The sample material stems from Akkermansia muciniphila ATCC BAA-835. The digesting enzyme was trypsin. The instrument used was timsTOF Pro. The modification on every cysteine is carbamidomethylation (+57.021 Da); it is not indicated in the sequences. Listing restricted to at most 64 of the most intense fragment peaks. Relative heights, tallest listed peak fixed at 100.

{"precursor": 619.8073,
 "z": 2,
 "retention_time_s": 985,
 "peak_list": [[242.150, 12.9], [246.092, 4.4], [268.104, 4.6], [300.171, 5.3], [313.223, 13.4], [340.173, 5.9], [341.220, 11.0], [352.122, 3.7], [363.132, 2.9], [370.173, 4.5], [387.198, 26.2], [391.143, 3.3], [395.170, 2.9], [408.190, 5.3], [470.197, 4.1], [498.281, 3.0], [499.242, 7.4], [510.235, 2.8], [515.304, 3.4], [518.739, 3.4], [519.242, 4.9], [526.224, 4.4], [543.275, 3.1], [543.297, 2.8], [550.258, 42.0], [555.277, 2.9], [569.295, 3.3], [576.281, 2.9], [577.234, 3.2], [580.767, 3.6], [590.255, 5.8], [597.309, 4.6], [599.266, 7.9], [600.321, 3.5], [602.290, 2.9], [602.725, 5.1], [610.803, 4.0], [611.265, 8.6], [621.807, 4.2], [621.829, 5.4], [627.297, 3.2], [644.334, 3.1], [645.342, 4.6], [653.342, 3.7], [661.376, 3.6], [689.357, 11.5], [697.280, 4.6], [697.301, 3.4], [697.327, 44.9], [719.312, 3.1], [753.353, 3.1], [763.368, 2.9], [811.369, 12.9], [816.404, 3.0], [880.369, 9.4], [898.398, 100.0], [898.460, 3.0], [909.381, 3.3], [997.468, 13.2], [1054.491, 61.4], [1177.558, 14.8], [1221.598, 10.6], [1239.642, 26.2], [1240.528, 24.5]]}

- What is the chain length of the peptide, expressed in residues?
  Length: 11 residues.

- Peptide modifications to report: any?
  No reportable modification.

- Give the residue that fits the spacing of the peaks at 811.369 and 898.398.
  Observed difference: 87.029. Matching residue: serine (S). Residue mass: 87.032.

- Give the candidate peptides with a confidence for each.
  AIGVSNFYPDR
Assignment confidence: 99%
Other candidates: nothing close

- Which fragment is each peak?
  b3 242.150, a4 313.223, b4 341.220, y3-NH3 370.173, y3 387.198, FYP internal 408.190, y8²⁺ 499.242, y9-H2O²⁺ 518.739, y9-NH3²⁺ 519.242, y4 550.258, parent-H2O²⁺ 610.803, b7 689.357, y5 697.327, y6 811.369, y7 898.398, y8 997.468, y9 1054.491

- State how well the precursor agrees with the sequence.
  Calculated m/z 619.8118 implies an error of -7.3 ppm.